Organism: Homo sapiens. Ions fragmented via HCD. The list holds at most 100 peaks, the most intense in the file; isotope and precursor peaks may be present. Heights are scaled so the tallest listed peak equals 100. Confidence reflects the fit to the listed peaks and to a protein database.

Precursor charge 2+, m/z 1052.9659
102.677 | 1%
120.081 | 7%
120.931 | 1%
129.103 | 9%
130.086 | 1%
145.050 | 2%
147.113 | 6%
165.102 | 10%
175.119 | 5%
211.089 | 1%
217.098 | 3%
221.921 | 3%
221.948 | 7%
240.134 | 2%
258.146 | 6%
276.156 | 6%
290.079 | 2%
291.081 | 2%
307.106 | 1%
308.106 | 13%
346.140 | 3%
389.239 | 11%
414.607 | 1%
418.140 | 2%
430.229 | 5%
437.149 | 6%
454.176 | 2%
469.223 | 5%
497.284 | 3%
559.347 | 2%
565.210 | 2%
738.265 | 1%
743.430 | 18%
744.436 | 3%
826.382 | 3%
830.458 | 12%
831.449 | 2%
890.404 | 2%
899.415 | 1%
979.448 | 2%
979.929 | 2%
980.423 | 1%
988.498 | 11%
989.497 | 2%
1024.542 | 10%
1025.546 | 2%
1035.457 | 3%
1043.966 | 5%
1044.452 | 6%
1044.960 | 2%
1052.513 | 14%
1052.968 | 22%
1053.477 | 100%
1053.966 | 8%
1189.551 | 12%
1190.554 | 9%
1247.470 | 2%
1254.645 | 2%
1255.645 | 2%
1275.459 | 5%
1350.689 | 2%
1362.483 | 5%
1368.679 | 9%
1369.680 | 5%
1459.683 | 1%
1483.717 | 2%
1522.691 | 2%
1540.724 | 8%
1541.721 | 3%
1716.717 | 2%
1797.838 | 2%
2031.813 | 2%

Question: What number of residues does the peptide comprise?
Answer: 20 amino acid residues.

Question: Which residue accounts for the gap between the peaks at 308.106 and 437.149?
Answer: Observed 129.043, residue mass 129.043, matched to glutamate (E).

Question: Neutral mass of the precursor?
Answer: 2103.917 Da [(m/z − 1.00728) × 2].

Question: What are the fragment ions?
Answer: 147.113 y1 +K, 276.156 y2 +E, 389.239 y3 +L, 559.347 y5 +GI, 743.430 y7 +PS, 830.458 y8 +S, 1024.542 y10 +GH, 1254.645 y12 +TE, 1368.679 y14 +GG, 1483.717 y15 +D, 1540.724 y16 +G, 1797.838 y18 +EQ, 899.415 y18(2+), 979.448 y19(2+) +C[Carbamidomethyl], 308.106 b2 +FC[Carbamidomethyl], 437.149 b3 +E, 565.210 b4 +Q, 1275.459 b12, 1362.483 b13 +S, 1716.717 b17, 979.929 b19(2+) +LE, 129.103 y1-18, 130.086 y1-17, 258.146 y2-18, 1350.689 y14-18, 1522.691 y16-18, 826.382 y17-17(2+), 890.404 y18-18(2+), 1247.470 a12, 1043.966 precursor-18(2+), 1044.452 precursor-17(2+), 1052.968 precursor(2+), 290.079 C[Carbamidomethyl]E internal, 418.140 C[Carbamidomethyl]EQ internal, 120.081 F immonium, 744.436 y7 iso1, 980.423 b19(2+) iso1, 1025.546 y10 iso1, 1044.960 precursor-17(2+) iso1, 1255.645 y12 iso1, 1369.680 y14 iso1, 1541.721 y16 iso1

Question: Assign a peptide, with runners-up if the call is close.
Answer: FC[Carbamidomethyl]EQGDGGTEGHSPSGILEK (very strong)

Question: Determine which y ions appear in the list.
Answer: y1, y2, y3, y5, y7, y8, y10, y12, y14, y15, y16, y18 and y19.

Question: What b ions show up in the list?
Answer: b2, b3, b4, b12, b13, b17 and b19.